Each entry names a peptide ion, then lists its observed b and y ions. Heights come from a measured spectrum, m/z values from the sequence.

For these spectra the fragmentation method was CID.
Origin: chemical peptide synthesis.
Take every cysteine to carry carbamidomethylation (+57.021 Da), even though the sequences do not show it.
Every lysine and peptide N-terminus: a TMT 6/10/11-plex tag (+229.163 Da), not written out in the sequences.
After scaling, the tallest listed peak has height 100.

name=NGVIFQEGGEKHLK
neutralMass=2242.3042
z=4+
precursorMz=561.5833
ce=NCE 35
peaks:
313.713(4%) <y3++>
328.564(6%) <y4+++>
371.578(2%) <y5+++>
376.276(19%) <y1>
390.585(5%) <y6+++>
401.235(4%) <b2>
409.592(23%) <y7+++>
452.606(6%) <y8+++>
489.360(30%) <y2>
492.342(7%) <y4++>
495.293(5%) <y9+++>
500.303(29%) <b3>
544.315(29%) <y10+++>
582.010(6%) <y11+++>
585.374(33%) <y6++>
613.387(100%) <b4>
615.033(65%) <y12+++>
623.353(14%) <b13+++>
626.419(8%) <y3>
634.040(2%) <y13+++>
678.406(54%) <y8++>
742.435(24%) <y9++>
760.456(16%) <b5>
809.454(8%) <b11++>
815.969(14%) <y10++>
872.512(1%) <y11++>
888.514(4%) <b6>
1017.557(2%) <b7>

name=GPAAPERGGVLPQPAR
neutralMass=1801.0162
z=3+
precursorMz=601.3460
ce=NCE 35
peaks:
175.119(5%) <y1>
284.664(3%) <y5++>
287.192(7%) <b1>
341.206(3%) <y6++>
343.209(8%) <y3>
454.761(16%) <b7++>
455.282(25%) <b3>
471.267(1%) <y4>
483.272(3%) <b8++>
511.783(4%) <b9++>
526.319(100%) <b4>
561.317(20%) <b10++>
568.320(41%) <y5>
617.859(28%) <b11++>
623.371(1%) <b5>
638.860(9%) <y12++>
666.385(10%) <b12++>
674.378(9%) <y13++>
681.404(15%) <y6>
709.897(3%) <y14++>
730.415(96%) <b13++>
752.414(21%) <b6>
758.423(37%) <y15++>
778.941(11%) <b14++>
780.473(6%) <y7>
814.460(58%) <b15++>
837.494(8%) <y8>
894.516(30%) <y9>
1121.626(2%) <b10>
1234.711(4%) <b11>

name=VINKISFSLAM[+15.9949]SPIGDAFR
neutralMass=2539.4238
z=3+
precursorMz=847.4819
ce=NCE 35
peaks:
393.224(33%) <y3>
457.315(22%) <b4++>
513.857(22%) <b5++>
557.373(33%) <b6++>
630.908(22%) <b7++>
674.424(33%) <b8++>
730.966(67%) <b9++>
766.484(100%) <b10++>
775.410(44%) <y7>
814.411(11%) <y15++>
862.442(22%) <y8>
883.518(22%) <b12++>
988.586(11%) <b14++>
1009.477(22%) <y9>
1074.611(67%) <b16++>
1080.514(11%) <y10>
1106.604(22%) <y18++>
1183.663(11%) <b18++>
1193.598(22%) <y11>

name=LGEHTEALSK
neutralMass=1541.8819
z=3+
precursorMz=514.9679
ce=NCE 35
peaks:
333.692(17%) <b4++>
343.254(1%) <b1>
376.276(28%) <y1>
384.216(30%) <b5++>
439.263(32%) <y6++>
448.737(62%) <b6++>
463.308(88%) <y2>
484.256(100%) <b7++>
529.318(11%) <b3>
540.798(36%) <b8++>
576.392(47%) <y3>
584.314(17%) <b9++>
647.429(41%) <y4>
666.377(17%) <b4>
767.425(1%) <b5>
776.472(14%) <y5>
877.519(3%) <y6>

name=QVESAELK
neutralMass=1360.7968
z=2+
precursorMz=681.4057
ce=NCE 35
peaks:
345.223(5%) <y4++>
358.229(4%) <b1>
376.276(100%) <y1>
388.739(4%) <y5++>
457.297(3%) <b2>
489.360(33%) <y2>
502.795(4%) <y7++>
586.340(58%) <b3>
618.402(31%) <y3>
673.372(15%) <b4>
689.440(2%) <y4>
744.409(1%) <b5>
776.472(70%) <y5>
873.452(39%) <b6>
905.514(8%) <y6>
986.536(75%) <b7>
1004.583(19%) <y7>

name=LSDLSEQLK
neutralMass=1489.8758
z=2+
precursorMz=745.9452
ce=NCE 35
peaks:
343.254(22%) <b1>
376.276(34%) <y1>
417.250(2%) <y5++>
430.286(9%) <b2>
473.792(4%) <y6++>
489.360(19%) <y2>
545.313(100%) <b3>
574.822(1%) <y8++>
617.418(27%) <y3>
658.397(24%) <b4>
833.493(26%) <y5>
874.472(17%) <b6>
946.577(86%) <y6>
1002.531(20%) <b7>
1061.604(12%) <y7>
1115.615(19%) <b8>
1148.636(42%) <y8>

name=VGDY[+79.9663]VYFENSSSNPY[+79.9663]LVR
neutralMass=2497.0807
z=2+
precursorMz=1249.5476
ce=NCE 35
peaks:
386.260(4%) <b2>
387.271(5%) <y3>
501.287(67%) <b3>
551.750(1%) <y9++>
630.301(6%) <y4>
673.293(1%) <y11++>
727.354(100%) <y5>
744.317(19%) <b4>
746.827(2%) <y12++>
828.359(2%) <y13++>
841.397(26%) <y6>
843.385(40%) <b5>
877.893(2%) <y14++>
928.429(25%) <y7>
999.408(4%) <y15++>
1006.448(45%) <b6>
1015.461(24%) <y8>
1085.432(12%) <y17++>
1102.493(36%) <y9>
1153.517(41%) <b7>
1216.536(60%) <y10>
1282.559(42%) <b8>
1345.578(11%) <y11>
1396.602(34%) <b9>
1483.634(6%) <b10>
1492.647(30%) <y12>
1570.666(4%) <b11>
1655.710(27%) <y13>
1657.698(12%) <b12>
1754.779(32%) <y14>
1771.741(43%) <b13>
1868.794(1%) <b14>
1997.808(17%) <y15>

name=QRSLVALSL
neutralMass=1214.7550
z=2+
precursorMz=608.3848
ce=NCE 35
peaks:
219.134(5%) <y2>
332.218(1%) <y3>
358.229(8%) <b1>
407.261(21%) <b5++>
442.779(65%) <b6++>
499.321(95%) <b7++>
514.330(3%) <b2>
542.837(100%) <b8++>
714.446(4%) <b4>
813.514(13%) <b5>
858.541(3%) <y8>
884.552(24%) <b6>
997.636(18%) <b7>
1084.668(2%) <b8>

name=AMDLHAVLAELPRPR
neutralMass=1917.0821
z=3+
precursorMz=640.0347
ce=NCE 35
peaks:
263.166(7%) <y4++>
272.172(9%) <y2>
301.207(5%) <b1>
319.708(33%) <y5++>
399.212(100%) <b5++>
432.248(5%) <b2>
434.731(98%) <b6++>
476.290(5%) <y8++>
484.265(91%) <b7++>
525.326(37%) <y4>
540.807(49%) <b8++>
547.275(65%) <b3>
561.343(19%) <y10++>
576.326(33%) <b9++>
629.873(14%) <y11++>
660.359(58%) <b4>
686.415(56%) <y12++>
697.389(9%) <b11++>
743.928(7%) <y13++>
767.452(21%) <y6>
797.418(14%) <b5>
809.448(2%) <y14++>
823.966(19%) <b13++>
838.489(23%) <y7>
868.455(7%) <b6>
872.492(12%) <b14++>
951.573(21%) <y8>
967.523(5%) <b7>
1050.642(16%) <y9>
1080.607(2%) <b8>
1121.679(51%) <y10>
1280.687(7%) <b10>

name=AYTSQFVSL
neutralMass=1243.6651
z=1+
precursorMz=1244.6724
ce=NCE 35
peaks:
464.271(5%) <b2>
565.318(7%) <b3>
652.350(6%) <b4>
780.409(31%) <b5>
781.409(1%) <y7>
927.477(71%) <b6>
1026.546(100%) <b7>
1113.578(40%) <b8>